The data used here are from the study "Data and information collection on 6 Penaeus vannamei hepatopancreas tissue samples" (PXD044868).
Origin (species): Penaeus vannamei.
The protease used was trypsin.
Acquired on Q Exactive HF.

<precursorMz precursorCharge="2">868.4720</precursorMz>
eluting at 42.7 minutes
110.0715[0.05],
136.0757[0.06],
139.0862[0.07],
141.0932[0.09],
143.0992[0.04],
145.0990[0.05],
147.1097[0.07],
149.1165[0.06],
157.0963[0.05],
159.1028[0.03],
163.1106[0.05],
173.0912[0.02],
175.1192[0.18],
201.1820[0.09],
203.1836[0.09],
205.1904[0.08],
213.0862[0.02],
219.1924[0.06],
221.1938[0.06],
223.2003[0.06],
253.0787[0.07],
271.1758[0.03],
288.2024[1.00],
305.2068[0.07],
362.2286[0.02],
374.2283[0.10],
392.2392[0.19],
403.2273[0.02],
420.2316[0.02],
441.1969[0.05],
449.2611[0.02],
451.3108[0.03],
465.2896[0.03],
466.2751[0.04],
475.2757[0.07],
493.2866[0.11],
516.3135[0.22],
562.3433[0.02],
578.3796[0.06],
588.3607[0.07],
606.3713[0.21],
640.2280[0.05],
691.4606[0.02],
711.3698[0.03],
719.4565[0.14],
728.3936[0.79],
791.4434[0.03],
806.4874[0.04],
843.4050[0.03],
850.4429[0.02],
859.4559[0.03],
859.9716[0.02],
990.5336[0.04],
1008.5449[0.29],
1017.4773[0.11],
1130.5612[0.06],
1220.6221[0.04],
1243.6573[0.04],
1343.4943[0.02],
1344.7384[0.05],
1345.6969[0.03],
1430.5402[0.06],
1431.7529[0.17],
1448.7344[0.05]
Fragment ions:
| m/z | ion |
|---|---|
| 175.1192 | y1 +R |
| 288.2024 | y2 +L |
| 403.2273 | y3 +D |
| 516.3135 | y4 +L |
| 728.3936 | y6 +PD |
| 843.4050 | y7 +D |
| 1017.4773 | y9 +SS |
| 1130.5612 | y10 +I |
| 1243.6573 | y11 +L |
| 392.2392 | b1 +[+304.2054]-S |
| 493.2866 | b2 +T |
| 606.3713 | b3 +L |
| 719.4565 | b4 +I |
| 806.4874 | b5 +S |
| 1008.5449 | b7 +SD |
| 1220.6221 | b9 +PD |
| 1448.7344 | b11 +LD |
| 271.1758 | y2-NH3 |
| 711.3698 | y6-NH3 |
| 475.2757 | b2-H2O |
| 588.3607 | b3-H2O |
| 990.5336 | b7-H2O |
| 465.2896 | a2 |
| 578.3796 | a3 |
| 691.4606 | a4 |
| 859.4559 | precursor-H2O^2 |
| 213.0862 | internal DP |
| 441.1969 | internal DPDL |
What it could be: {"[+304.2054]-STLISSDPDLDLR": "very strong"}
PTMs: an iTRAQ 8-plex tag on the N-terminus; Formula: C67[13C]7H126N19[15N]O27; Precursor error: -0.7 ppm; Explained intensity: 67%; Bonds covered: 11 of 12; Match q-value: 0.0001; Residues whose order the peaks leave open: P8-D9